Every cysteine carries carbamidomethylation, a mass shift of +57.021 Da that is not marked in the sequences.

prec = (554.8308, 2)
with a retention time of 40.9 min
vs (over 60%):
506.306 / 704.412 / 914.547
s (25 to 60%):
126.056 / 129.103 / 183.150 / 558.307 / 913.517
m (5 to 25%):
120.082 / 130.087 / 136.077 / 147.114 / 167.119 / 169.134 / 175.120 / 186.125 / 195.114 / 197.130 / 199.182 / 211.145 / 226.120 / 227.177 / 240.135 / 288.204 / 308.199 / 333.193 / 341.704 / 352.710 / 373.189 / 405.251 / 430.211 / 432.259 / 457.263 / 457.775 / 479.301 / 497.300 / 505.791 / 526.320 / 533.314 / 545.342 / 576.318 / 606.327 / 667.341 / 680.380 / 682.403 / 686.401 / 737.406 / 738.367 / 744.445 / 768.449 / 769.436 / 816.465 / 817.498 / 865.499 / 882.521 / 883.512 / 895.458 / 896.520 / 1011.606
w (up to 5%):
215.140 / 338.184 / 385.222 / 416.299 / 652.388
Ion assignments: y1 147.11; y4 479.30; y6 704.41; y6^2+ 352.71; y7 817.50; y8 914.55; y8^2+ 457.78; y9 1011.61; y9^2+ 506.31; b2 195.11; b4 405.25; y1-H2O 129.10; y1-NH3 130.09; a2 167.12; int. PL-CO 183.15; int. GK 186.13; int. PL 211.15; int. PQ 226.12; int. PPL 308.20; int. FGK 333.19; int. PQF 373.19; int. PQFG 430.21; int. PPLPQ 533.31; int. PQFGK 558.31; int. PPLPQF 680.38; immonium F 120.08
Rank 1: PPPLPQFGKK
Conf.: near certain
Calculated mass: 1107.6441 Da
Precursor error: +2.7 ppm
Cleavages seen: 6 of 9
Taxon: Homo sapiens

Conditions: The sample was sourced from Homo sapiens. Method used for fragmentation: HCD.